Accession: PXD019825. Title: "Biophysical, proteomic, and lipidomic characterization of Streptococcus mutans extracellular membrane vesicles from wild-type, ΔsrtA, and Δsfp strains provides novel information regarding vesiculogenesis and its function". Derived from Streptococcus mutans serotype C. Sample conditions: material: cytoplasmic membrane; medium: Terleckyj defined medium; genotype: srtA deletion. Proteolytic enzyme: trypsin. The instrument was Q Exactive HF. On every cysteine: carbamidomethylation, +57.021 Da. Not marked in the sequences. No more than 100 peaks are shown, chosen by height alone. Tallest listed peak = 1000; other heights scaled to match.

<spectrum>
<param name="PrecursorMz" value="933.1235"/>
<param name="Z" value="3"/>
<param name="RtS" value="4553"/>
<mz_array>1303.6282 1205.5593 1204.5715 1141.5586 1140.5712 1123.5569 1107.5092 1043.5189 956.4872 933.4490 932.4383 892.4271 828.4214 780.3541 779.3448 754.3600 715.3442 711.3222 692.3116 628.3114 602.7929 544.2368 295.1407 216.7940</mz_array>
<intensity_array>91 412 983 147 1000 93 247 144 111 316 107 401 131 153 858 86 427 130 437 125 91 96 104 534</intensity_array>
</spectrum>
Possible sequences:
1. ALDNSNLLAFKDQYPSQLSGGM[Oxidation]QQR [60%]
Neutral mass: 2796.349 Da
Matched peaks: y6 692.31, y7 779.34, y8 892.43, y10 1107.51, y11 1204.57, y11^2 602.79, y6-64 628.31, y7-64 715.34, y9-64 956.49, y10-64 1043.52, y11-64 1140.57, y12-64 1303.63, b7-17 711.32, y7 13C 780.35